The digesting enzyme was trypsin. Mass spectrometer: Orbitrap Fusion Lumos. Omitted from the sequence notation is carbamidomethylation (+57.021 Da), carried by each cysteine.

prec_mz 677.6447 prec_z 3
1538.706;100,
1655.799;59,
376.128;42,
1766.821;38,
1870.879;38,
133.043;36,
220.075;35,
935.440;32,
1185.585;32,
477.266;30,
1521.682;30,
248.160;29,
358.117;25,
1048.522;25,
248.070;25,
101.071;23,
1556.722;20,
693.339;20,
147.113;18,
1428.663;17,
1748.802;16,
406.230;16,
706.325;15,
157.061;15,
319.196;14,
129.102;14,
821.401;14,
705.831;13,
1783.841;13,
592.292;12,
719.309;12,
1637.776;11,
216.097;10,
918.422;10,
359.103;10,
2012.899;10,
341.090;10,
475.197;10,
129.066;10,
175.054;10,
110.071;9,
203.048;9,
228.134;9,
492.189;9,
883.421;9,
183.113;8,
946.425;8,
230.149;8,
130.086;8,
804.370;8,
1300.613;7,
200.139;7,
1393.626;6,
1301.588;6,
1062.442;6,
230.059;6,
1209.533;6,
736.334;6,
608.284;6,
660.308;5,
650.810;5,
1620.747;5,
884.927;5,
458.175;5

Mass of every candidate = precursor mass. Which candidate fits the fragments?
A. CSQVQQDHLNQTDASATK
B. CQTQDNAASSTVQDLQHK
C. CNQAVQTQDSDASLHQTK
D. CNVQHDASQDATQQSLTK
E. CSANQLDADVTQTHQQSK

Choice A, CSQVQQDHLNQTDASATK.

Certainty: 99%
Fragment annotation: {"imm Q": 101.07, "imm H": 110.07, "y1-H2O": 129.10, "y1-NH3": 130.09, "a1": 133.04, "y1": 147.11, "int. QV-CO": 200.14, "int. SQ": 216.10, "a2": 220.08, "int. QV": 228.13, "b2-H2O": 230.06, "y2-H2O": 230.15, "b2": 248.07, "y2": 248.16, "y3": 319.20, "b3-H2O": 358.12, "b3-NH3": 359.10, "b3": 376.13, "y4": 406.23, "b4-NH3": 458.18, "b4": 475.20, "y5": 477.27, "y6": 592.29, "y12++": 650.81, "y7": 693.34, "y13-H2O++": 705.83, "y13-NH3++": 706.33, "y8-NH3": 804.37, "y8": 821.40, "y16-H2O++": 883.42, "y9-NH3": 918.42, "y9": 935.44, "y10": 1048.52, "y11": 1185.59, "y12": 1300.61, "y13": 1428.66, "y14-H2O": 1538.71, "y14": 1556.72, "y15-H2O": 1637.78, "y15": 1655.80, "y16-NH3": 1766.82, "y16": 1783.84, "y17": 1870.88}